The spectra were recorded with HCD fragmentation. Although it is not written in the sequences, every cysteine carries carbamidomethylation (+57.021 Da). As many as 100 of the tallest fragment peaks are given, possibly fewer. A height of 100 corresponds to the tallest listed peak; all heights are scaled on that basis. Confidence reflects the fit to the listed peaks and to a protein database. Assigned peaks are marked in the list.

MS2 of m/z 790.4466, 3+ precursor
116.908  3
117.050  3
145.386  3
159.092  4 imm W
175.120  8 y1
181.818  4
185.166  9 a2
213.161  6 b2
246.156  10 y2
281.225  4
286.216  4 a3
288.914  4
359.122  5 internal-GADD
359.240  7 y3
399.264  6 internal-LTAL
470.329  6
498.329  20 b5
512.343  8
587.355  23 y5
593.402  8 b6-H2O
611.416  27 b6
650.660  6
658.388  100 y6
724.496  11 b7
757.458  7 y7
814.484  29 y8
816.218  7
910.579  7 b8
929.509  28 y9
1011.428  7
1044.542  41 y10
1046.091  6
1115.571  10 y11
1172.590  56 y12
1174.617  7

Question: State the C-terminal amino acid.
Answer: R (arginine).

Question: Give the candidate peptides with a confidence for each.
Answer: VLTALLLWSSLGADDGVAEVLAR (99%)